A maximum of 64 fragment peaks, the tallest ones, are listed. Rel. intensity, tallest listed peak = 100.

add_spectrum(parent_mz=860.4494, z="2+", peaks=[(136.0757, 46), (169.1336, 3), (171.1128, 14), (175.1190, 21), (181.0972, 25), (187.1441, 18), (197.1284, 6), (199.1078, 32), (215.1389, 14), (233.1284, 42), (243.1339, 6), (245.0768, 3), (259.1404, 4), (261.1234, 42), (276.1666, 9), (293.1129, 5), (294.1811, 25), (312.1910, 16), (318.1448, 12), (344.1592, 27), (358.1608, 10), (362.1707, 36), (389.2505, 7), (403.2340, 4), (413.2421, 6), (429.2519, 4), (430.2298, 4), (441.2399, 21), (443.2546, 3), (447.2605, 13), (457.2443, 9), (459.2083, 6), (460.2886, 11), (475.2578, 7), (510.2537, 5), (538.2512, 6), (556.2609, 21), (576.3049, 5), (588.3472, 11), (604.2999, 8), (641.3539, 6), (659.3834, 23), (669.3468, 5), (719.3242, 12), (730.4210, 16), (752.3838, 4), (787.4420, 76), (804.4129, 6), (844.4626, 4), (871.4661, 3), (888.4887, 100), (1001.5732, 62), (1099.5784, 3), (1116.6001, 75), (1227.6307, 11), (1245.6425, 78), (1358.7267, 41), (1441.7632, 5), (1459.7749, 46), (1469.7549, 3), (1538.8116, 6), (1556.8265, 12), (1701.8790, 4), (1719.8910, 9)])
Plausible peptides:
1. YPTLEDLTGAAQALTR (0.99)
Modified residues: none; Mass error: +0.2 ppm; Matched intensity: 92%; Bond coverage: 15 of 15; Species: Spodoptera frugiperda; Measured neutral mass: 1718.884 Da; Order not shown by the fragments: none
Peak identities: 136.0757 immonium Y, 171.1128 int(PT-CO), 175.1190 y1, 181.0972 int(PT-H2O), 187.1441 int(TL-CO), 197.1284 int(TL-H2O), 199.1078 int(PT), 215.1389 int(TL), 233.1284 a2, 243.1339 int(LE), 245.0768 int(ED), 259.1404 y2-NH3, 261.1234 b2, 276.1666 y2, 294.1811 int(PTL-H2O), 312.1910 int(PTL), 344.1592 b3-H2O, 358.1608 int(LED), 362.1707 b3, 389.2505 y3, 447.2605 a4, 457.2443 b4-H2O, 459.2083 int(TLED), 460.2886 y4, 475.2578 b4, 556.2609 int(PTLED), 576.3049 a5, 588.3472 y5, 604.2999 b5, 659.3834 y6, 669.3468 int(PTLEDL), 719.3242 b6, 730.4210 y7, 787.4420 y8, 871.4661 y9-NH3, 888.4887 y9, 1001.5732 y10, 1099.5784 y11-NH3, 1116.6001 y11, 1227.6307 y12-H2O, 1245.6425 y12, 1358.7267 y13, 1441.7632 y14-H2O, 1459.7749 y14, 1538.8116 y15-H2O, 1556.8265 y15, 1719.8910 parent

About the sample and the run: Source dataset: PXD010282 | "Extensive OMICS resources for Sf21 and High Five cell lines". The study covers Spodoptera frugiperda and Trichoplusia ni. The sample: strain: Sf21; material: cells; extract: tryptic peptides, high pH reversed-phase prefractionated; method: MaxQuant Andromeda peak list, HCD FTMS. Protease for the digest: trypsin. These are deconvoluted peaks, so an ion of higher charge, the precursor included, can appear at its 1+ m/z.